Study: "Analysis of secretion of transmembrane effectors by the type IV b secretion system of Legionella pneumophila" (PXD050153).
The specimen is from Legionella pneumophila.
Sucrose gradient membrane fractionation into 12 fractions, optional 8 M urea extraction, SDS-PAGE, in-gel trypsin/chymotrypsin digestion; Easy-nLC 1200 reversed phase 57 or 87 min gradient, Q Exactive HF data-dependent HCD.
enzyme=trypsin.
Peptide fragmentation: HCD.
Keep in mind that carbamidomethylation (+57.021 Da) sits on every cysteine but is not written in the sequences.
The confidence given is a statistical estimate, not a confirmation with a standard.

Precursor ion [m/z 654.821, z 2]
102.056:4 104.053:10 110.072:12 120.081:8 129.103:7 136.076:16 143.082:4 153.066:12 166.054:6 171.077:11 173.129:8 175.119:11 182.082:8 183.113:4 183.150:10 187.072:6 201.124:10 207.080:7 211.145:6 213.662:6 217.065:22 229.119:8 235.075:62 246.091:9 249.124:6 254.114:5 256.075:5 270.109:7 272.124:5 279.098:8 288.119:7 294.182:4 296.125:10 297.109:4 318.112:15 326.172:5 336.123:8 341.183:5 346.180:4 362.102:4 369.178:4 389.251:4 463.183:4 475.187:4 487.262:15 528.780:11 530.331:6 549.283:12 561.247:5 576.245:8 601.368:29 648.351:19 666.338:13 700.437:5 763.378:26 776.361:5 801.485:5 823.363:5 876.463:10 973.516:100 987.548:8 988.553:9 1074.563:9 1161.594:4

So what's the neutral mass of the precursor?
1307.627 Da, found by subtracting 1.00728 from the m/z and multiplying the difference by 2.

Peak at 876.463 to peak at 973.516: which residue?
The gap comes to 97.053. The residue that fits is proline (P), residue mass 97.053.

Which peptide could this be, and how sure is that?
M[Oxidation]STPLDVCLTR (prob. 0.99)

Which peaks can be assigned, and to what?
973.516 [y8]; 235.075 [b2]; 763.378 [y6]; 217.065 [b2-H2O]; 648.351 [y5]; 318.112 [b3-H2O]; 487.262 [y8++]; 549.283 [y4]; 171.077 [b2-CH4SO]; 528.780 [y9-H2O++]; 175.119 [y1]; 201.124 [int(LD-CO)]; 876.463 [y7]; 183.150 [int(PL-CO)]; 104.053 [imm. M]; 1074.563 [y9]; 229.119 [int(LD)]; 336.123 [b3]; 207.080 [a2]; 211.145 [int(PL)]; 272.124 [b3-CH4SO]; 326.172 [int(PLD)]; 1161.594 [y10]; 389.251 [y3]; 369.178 [b4-CH4SO]

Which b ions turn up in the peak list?
b2 and b3.

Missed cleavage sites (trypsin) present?
Zero missed sites.